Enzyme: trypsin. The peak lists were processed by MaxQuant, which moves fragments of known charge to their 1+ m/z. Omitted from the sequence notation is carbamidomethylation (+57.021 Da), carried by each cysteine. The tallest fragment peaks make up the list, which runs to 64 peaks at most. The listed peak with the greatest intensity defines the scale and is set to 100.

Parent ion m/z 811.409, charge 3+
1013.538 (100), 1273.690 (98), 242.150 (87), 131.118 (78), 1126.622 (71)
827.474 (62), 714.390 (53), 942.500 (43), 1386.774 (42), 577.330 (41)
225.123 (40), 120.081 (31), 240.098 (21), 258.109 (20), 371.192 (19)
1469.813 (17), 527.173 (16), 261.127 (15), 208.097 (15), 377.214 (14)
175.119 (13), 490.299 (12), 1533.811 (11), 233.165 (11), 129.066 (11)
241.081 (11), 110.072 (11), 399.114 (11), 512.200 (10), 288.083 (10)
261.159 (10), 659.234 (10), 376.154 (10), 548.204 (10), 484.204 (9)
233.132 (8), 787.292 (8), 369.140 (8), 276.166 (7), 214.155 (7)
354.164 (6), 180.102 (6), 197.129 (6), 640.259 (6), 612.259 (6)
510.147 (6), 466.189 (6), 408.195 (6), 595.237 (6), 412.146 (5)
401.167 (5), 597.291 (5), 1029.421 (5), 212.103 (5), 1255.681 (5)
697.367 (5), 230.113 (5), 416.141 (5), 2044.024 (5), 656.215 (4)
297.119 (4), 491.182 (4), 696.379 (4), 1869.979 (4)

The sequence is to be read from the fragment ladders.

Since the precursor at m/z 811.409 has charge 3+, its neutral mass is 2431.205 Da.

Take water plus a proton (19.018) as the start and read the y series from the C-terminus:
y1 175.119: +156.101 = R
y2 276.166: +101.047 = T
y3 377.214: +101.048 = T
y4 490.299: +113.085 = L/I
y5 577.330: +87.031 = S
y6 714.390: +137.060 = H
y7 827.474: +113.084 = L/I
y8 942.500: +115.026 = D
y9 1013.538: +71.038 = A
y10 1126.622: +113.084 = L/I
y11 1273.690: +147.068 = F
y12 1386.774: +113.084 = L/I
y13 1533.811: +147.037 = M(+15.99)
Remainder from the last y ion to MH+: 898.40 = a gap, left open

b ladder, read from the N-terminal end, beginning with a proton (1.007):
b2 242.150: +241.143 = a gap that may be L/I + Q (this step gives no order)
b3 371.192: +129.042 = E

b 371.192 plus y 1533.811 differs from the neutral mass plus two protons by 528.22 = a gap, left open

From these steps alone: [gap 241.143]E[gap 528.22]M(+15.99)LFLADLHSLTTR. Each L may be isoleucine.

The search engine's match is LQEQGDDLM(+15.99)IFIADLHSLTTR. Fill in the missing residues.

241.143: LQ, 241.143 by calculation
528.22: QGDDL, 528.218 by calculation
Total: 2431.205 Da calculated, 2431.205 Da from the precursor.

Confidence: 99%
Fragment ions: 110.072: immonium H | 120.081: immonium F | 175.119: y1 | 214.155: a2 | 225.123: b2-NH3 | 230.113: int QE-CO | 233.132: int LM(+15.99)-CO | 233.165: int IF-CO | 240.098: int QE-H2O | 242.150: b2 | 258.109: int QE | 261.127: int LM(+15.99) | 261.159: int IF | 276.166: y2 | 288.083: int GDD | 354.164: b3-NH3 | 371.192: b3 | 376.154: int DLM(+15.99) | 377.214: y3 | 401.167: int GDDL | 408.195: int M(+15.99)IF | 416.141: int QGDD | 490.299: y4 | 491.182: int DDLM(+15.99) | 577.330: y5 | 696.379: y6-H2O | 697.367: y6-NH3 | 714.390: y6 | 827.474: y7 | 942.500: y8 | 1013.538: y9 | 1029.421: b9-NH3 | 1126.622: y10 | 1255.681: y11-H2O | 1273.690: y11 | 1386.774: y12 | 1469.813: y13-CH4SO | 1533.811: y13 | 1869.979: y17-CH4SO | 2044.024: y18-H2O